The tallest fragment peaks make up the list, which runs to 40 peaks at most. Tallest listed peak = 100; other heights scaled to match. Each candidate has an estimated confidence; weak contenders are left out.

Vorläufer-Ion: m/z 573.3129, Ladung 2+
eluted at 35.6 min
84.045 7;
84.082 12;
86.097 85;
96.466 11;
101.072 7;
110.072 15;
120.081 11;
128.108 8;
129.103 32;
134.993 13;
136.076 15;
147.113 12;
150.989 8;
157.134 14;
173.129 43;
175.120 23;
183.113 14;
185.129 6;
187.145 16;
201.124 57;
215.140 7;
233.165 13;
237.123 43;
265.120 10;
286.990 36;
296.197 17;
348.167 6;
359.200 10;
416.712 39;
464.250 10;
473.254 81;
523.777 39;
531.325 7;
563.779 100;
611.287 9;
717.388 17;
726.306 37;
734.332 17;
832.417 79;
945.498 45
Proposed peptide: VTIDGEKVER 99%
Formula: C48H84N14O18 | Theoretical neutral mass: 1144.6088 Da | Share of listed intensity explained: 59% | Bonds covered: 6 of 9 | Precursor neutral mass: 1144.611 Da | Order not shown by the fragments: G5-E6, K7-E9
Fragment matches: 86.097 [imm(L/I)]; 473.254 [y8(2+)]; 832.417 [y7]; 201.124 [b2]; 945.498 [y8]; 173.129 [a2]; 416.712 [y7(2+)]; 523.777 [y9(2+)]; 175.120 [y1]; 717.388 [y6]; 296.197 [b3-18]; 187.145 [int TI-28]; 183.113 [b2-18]; 84.082 [imm(K-17)]; 464.250 [y8-18(2+)]; 359.200 [y6(2+)]; 84.045 [imm(E-18)]; 531.325 [y4]; 215.140 [int TI]

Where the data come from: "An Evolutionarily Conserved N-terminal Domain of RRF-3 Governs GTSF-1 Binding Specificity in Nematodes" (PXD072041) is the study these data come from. Organisms in this study: Caenorhabditis briggsae and Pristionchus pacificus. Sample conditions: material: whole animals (gravid adults); genotype: wild type; treatment: IgG control (rabbit IgG); time: adult; extract: immunoprecipitation. Digestion: trypsin. Fragmentation by HCD; spectra measured on Q Exactive Plus.